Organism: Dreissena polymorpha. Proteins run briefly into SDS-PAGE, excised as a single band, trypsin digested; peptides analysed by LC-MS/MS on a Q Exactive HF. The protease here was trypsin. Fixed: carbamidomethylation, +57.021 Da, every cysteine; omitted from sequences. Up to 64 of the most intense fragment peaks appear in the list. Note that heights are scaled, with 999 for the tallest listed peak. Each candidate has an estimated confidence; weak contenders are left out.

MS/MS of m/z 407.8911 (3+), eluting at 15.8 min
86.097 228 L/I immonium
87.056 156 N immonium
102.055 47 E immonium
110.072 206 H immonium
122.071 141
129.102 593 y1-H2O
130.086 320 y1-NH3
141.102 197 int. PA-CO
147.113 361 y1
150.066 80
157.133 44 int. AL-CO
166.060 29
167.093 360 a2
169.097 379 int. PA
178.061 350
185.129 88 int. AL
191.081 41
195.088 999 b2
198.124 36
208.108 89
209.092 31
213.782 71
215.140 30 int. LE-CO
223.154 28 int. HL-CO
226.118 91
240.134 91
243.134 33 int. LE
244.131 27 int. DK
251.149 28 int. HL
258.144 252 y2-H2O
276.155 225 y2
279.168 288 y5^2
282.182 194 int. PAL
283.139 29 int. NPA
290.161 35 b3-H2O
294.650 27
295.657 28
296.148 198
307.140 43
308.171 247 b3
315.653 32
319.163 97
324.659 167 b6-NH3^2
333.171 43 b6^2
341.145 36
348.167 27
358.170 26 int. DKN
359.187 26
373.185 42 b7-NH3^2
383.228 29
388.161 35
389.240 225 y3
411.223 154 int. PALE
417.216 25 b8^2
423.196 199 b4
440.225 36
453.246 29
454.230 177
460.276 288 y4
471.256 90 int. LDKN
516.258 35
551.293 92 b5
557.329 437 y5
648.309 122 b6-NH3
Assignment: GHLDKNPALEK
Est. probability: 0.99
Formula: C53H88N16O17; Matched intensity: 79%; Bond coverage: 9 of 10; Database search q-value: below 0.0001; Precursor neutral mass: 1220.651 Da; Order taken from the database: G1-H2